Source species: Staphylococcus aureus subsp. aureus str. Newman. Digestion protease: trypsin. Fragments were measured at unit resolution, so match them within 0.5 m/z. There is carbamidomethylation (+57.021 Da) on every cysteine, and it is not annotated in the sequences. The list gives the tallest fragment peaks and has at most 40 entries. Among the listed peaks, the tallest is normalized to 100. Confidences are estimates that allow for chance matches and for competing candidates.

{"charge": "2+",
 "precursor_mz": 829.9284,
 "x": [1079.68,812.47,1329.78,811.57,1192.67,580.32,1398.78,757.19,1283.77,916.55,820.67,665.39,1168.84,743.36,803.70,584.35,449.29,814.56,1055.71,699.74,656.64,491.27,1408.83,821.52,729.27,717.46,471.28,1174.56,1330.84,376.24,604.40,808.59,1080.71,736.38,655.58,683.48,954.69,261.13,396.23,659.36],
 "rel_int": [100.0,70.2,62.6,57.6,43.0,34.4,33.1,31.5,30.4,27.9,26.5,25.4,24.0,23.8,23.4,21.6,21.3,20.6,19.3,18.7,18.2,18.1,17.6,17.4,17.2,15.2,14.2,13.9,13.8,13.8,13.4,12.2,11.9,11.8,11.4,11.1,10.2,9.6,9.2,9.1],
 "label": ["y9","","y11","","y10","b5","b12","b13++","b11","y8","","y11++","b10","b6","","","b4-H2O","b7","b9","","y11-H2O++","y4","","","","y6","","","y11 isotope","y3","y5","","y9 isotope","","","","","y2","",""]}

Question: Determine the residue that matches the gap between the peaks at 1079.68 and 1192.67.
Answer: The interval measures 112.99 and matches leucine or isoleucine (L/I), residue mass 113.08.

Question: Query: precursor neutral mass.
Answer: In daltons, 1657.842, from (m/z − 1.00728) × 2.

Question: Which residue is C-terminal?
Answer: K, lysine.

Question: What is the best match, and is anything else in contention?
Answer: SNKHIYAQIIDDNK
How sure: 0.99

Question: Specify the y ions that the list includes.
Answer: y2, y3, y4, y5, y6, y8, y9, y10 and y11.

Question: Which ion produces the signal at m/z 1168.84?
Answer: The signal at m/z 1168.84 is annotated b10: the first 10 residues (SNKHIYAQII), charge 1+.